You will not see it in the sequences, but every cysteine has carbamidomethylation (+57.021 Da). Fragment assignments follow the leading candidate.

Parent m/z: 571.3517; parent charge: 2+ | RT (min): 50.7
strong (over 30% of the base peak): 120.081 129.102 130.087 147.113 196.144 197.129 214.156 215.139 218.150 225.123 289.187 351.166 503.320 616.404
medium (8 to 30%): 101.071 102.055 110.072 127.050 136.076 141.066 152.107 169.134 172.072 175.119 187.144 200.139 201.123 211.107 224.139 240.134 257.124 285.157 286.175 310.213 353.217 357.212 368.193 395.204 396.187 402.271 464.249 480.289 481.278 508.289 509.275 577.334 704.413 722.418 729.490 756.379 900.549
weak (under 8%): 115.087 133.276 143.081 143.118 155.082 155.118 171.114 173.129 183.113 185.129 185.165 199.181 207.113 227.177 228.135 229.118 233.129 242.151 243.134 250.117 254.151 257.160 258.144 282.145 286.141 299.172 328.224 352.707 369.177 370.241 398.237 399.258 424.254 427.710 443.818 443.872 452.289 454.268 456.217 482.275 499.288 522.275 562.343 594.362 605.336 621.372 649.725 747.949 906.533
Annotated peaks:
147.113	y1 +K
218.150	y2 +A
289.187	y3 +A
402.271	y4 +I
503.320	y5 +T
616.404	y6 +I
729.490	y7 +I
900.549	y9 +GN
242.151	b2 +QL
299.172	b3 +G
129.102	y1-H2O
130.087	y1-NH3
200.139	y2-H2O
201.123	y2-NH3
224.139	b2-H2O
225.123	b2-NH3
282.145	b3-NH3
395.204	b4-H2O
396.187	b4-NH3
508.289	b5-H2O
509.275	b5-NH3
621.372	b6-H2O
722.418	b7-H2O
906.533	b9-H2O
101.071	a1
214.156	a2
562.343	precursor-H2O++
285.157	internal LGN
286.175	internal TIA
310.213	internal IIT-H2O
328.224	internal IIT
357.212	internal TIAA
398.237	internal LGNI
399.258	internal ITIA
Top candidate: QLGNIITIAAK 0.99
Modified residues: none; Chemical formula: C51H92N14O15; Precursor mass error: +1.9 ppm; Backbone bonds with an ion: 9 of 10; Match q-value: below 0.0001; Neutral mass: 1140.689 Da; Residues whose order the peaks leave open: Q1-L2

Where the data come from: Cell pellets lysed in SDS/DTT with heating and sonication, FASP digestion with trypsin, desalted; nanoLC on a 50 cm C18 column with a 90 min gradient; Q Exactive data-dependent top-10 HCD. The digestion used trypsin. Which instrument? Q Exactive.